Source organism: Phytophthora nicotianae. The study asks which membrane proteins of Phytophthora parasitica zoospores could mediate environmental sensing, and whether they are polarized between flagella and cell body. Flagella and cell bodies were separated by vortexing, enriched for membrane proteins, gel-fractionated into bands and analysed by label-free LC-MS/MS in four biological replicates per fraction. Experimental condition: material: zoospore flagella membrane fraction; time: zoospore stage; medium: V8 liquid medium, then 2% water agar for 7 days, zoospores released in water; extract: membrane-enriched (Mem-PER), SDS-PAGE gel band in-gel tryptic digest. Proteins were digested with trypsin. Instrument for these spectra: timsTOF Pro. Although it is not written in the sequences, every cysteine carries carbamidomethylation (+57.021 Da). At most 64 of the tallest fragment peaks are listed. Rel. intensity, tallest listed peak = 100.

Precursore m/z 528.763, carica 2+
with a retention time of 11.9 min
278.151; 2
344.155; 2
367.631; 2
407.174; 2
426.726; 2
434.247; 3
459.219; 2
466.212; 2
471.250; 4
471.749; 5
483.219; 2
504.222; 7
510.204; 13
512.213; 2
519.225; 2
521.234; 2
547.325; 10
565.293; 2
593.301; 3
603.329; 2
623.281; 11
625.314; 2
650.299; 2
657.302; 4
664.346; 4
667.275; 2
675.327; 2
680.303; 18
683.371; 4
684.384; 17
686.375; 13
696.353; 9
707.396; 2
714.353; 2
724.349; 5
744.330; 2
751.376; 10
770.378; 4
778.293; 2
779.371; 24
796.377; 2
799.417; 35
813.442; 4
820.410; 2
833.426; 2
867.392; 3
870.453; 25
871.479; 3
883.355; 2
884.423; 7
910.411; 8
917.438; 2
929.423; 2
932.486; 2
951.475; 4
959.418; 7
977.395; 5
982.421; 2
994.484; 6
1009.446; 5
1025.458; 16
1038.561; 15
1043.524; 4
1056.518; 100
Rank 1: DAADHIGVMK
Match probability: 99%
Mods: none; Formula: C44H73N13O15S; Calculated monoisotopic mass: 1055.5070 Da; Share of listed intensity explained: 57%; Cleavages seen: 9 of 9; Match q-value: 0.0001; Residues the ladder does not order: none
Ion assignments:
precursor+	1056.518
y7+	799.417
y8+	870.453
b8+	779.371
b7+	680.303
y6+	684.384
b6+	623.281
a8+	751.376
y5+	547.325
b9+	910.411
y9++	471.250
y4+	434.247
y8-H2O++	426.726
y2+	278.151